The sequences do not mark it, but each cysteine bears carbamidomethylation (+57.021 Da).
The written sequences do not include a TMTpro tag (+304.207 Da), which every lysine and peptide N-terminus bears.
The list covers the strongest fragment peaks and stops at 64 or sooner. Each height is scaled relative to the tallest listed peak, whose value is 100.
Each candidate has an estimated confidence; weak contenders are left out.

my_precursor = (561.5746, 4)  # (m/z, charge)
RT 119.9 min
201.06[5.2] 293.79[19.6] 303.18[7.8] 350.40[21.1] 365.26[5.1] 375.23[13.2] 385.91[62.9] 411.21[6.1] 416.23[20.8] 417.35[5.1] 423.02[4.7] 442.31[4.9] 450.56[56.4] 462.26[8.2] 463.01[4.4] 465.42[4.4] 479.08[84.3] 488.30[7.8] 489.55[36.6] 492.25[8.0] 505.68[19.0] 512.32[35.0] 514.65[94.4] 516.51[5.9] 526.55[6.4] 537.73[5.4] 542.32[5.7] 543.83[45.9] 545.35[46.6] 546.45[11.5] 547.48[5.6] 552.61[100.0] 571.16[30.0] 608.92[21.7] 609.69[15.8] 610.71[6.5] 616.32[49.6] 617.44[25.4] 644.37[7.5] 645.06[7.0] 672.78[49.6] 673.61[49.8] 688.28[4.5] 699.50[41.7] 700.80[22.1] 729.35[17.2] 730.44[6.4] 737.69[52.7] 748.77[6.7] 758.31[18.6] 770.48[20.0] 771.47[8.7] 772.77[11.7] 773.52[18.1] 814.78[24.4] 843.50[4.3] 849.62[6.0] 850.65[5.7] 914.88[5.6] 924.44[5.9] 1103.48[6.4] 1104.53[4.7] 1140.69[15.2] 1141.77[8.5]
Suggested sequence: IAPLAEGALPYNLAELQR
Assignment confidence: 0.99
Modified residues: only the fixed ones; Formula: C96[13C]7H168N24[15N]2O29; Theoretical neutral mass: 2242.2646 Da; Error: +2.1 ppm; Bond coverage: 13 of 17; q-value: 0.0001; Organism: Mus musculus; Neutral mass: 2242.269 Da; Order taken from the database: I1-P3, P10-Y11, Q17-R18
What each peak is: {"303.18": "y2", "416.23": "y3", "545.35": "y4", "616.32": "y5", "729.35": "y6", "365.26": "y6^2+", "843.50": "y7", "1103.48": "y9", "552.61": "y9^2+", "608.92": "y10^2+", "644.37": "y11^2+", "672.78": "y12^2+", "737.69": "y13^2+", "772.77": "y14^2+", "293.79": "b3^2+", "699.50": "b4", "350.40": "b4^2+", "770.48": "b5", "385.91": "b5^2+", "1140.69": "b9", "571.16": "b9^2+", "700.80": "b11^2+", "758.31": "b12^2+", "814.78": "b13^2+", "417.35": "y3 isotope", "546.45": "y4 isotope", "617.44": "y5 isotope", "730.44": "y6 isotope", "771.47": "b5 isotope", "1104.53": "y9 isotope", "1141.77": "b9 isotope"}

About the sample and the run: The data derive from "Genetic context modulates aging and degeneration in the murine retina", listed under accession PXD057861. The sample originates from Mus musculus. Digestion of the proteins employed trypsin. Instrument: Orbitrap Eclipse; fragmentation: CID. Fragments were measured at unit resolution, so match them within 0.5 m/z.